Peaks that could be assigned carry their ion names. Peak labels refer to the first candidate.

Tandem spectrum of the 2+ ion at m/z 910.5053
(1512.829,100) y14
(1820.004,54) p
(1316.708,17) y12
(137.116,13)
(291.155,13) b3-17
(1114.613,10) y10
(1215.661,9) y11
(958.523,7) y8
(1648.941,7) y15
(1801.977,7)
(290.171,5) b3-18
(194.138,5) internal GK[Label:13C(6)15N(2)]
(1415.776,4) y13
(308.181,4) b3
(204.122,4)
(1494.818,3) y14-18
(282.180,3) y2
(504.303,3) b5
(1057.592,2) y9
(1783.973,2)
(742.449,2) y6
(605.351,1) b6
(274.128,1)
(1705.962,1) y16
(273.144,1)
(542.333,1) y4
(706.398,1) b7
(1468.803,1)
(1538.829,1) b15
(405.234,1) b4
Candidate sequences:
* NGK[Label:13C(6)15N(2)]PVTTGVSETVFLPR[Label:13C(6)15N(4)]: 99%
Mods: a heavy SILAC label on K3 and a heavy SILAC label on R17
Chemical formula: C68[13C]12H132N16[15N]6O25
Calculated mass: 1818.9959 Da
Mass error: +0.1 ppm
Bonds covered: 12 of 16
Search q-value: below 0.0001
Protein match: HLA class II histocompatibility antigen, DR alpha chain (HLA-DRA, P01903)
Species: Homo sapiens
Precursor neutral mass: 1818.996 Da
Order not shown by the fragments: S10-E11, T12-V13, F14-L15, P16-R17

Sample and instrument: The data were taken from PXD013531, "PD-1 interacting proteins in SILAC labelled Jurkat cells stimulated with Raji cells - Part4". The sample is from Homo sapiens. Experimental condition: strain: Jurkat T cells with heavy-labelled Raji B cells; material: PD-1-OST affinity-purified complexes from cell lysate; extract: Strep-Tactin affinity purification. The enzyme used for digestion was trypsin. Acquired on Orbitrap Fusion Lumos. Peaks come from MaxQuant's processed lists, in which most multiply charged fragments are given as 1+.